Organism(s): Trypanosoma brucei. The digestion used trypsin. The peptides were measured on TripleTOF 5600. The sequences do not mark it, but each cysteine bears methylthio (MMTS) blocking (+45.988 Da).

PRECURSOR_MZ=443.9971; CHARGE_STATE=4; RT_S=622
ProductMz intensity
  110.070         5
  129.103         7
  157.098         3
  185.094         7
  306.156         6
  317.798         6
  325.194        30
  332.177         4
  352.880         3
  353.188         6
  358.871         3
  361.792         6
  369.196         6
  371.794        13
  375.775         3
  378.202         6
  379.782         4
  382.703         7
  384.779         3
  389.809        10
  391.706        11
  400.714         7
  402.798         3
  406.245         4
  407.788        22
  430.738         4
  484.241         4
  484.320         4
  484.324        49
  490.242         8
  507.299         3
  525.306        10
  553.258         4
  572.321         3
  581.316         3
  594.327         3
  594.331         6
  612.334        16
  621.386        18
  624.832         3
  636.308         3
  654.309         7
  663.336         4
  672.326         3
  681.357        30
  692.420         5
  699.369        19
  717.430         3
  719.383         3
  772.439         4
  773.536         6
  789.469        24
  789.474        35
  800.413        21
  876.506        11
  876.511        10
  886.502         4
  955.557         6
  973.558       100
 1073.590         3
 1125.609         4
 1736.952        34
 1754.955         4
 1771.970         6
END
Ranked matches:
1. KPPTTSSTPSPAHPVLR, probability 99%
Modified residues: none; Explained intensity: 64%; Cleavages seen: 9 of 16; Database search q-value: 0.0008; Protein: Bilobe protein, conserved (Tb10.70.4540, Q38BU4); Protein positions: 816-832; Protein's organism: Trypanosoma brucei; Order taken from the database: K1-T5, P14-R17
Ion assignments: imm. H (110.070), PS-CO internal (157.098), PS internal (185.094), PAH internal (306.156), y9^3 (325.194), y10^3 (358.871), b8-H2O^2 (391.706), b8^2 (400.714), b4-H2O (406.245), b10-NH3^2 (484.241), y4 (484.324), PSPAH internal (490.242), b5-H2O (507.299), b5 (525.306), y11-H2O^2 (572.321), y11^2 (581.316), b6-H2O (594.327), b6 (612.334), y5 (621.386), y12^2 (624.832), b7-H2O (681.357), y6 (692.420), b7 (699.369), y7-NH3 (772.439), y7 (789.474), b8 (800.413), y8 (876.506), y9-H2O (955.557), y9 (973.558)